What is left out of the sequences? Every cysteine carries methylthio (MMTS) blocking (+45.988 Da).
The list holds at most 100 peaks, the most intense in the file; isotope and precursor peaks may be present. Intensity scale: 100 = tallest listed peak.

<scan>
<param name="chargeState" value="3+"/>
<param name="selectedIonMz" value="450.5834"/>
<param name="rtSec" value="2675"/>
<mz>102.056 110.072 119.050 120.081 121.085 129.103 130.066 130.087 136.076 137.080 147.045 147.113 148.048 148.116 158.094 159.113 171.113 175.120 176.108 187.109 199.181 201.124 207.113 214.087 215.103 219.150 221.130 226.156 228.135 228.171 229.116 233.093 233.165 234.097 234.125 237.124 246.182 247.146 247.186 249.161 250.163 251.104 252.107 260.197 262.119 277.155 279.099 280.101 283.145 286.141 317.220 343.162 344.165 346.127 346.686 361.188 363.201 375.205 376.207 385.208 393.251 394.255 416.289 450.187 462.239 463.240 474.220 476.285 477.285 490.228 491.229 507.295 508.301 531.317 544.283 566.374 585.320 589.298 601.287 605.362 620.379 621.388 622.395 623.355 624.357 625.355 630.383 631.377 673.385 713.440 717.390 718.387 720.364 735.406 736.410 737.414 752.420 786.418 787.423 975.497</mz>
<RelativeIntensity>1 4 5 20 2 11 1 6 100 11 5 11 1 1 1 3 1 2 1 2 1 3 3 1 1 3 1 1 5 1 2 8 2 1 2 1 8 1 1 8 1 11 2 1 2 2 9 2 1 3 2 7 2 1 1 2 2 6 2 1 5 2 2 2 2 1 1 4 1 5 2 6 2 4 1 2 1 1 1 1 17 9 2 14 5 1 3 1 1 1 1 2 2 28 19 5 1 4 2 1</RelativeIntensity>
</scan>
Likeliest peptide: FVKPCVVDVAVK
ID confidence: almost certain
Chemical formula: C62H104N14O15S2
Precursor error: +2.7 ppm
Intensity explained: 18%
Backbone bonds with an ion: 8 of 11
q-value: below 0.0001
Species: Saccharomyces cerevisiae
Stretches of unproven order: F1-V2, P4-V6
Fragment ions: immonium F (120.081); immonium F+i (121.085); y1-H2O (129.103); y1-NH3 (130.087); y1 (147.113); y1+i (148.116); y3²⁺ (159.113); a2 (219.150); b4-NH3²⁺ (228.135); y2-H2O (228.171); y2 (246.182); b2 (247.146); y2+i (247.186); y3 (317.220); y4 (416.289); y5 (531.317); y6 (630.383); b6 (720.364); y9 (975.497)
Likely interfering peptide: YDLNFVK/2 at m/z 449.74, with b2 (279.099); y3 (393.251); y4 (507.295); y5 (620.379); y6 (735.406)

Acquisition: Taxonomy: Saccharomyces cerevisiae. The sample: material: mitochondria; method: Orbitrap Exploris 480, DDA positive mode. The digestion used trypsin.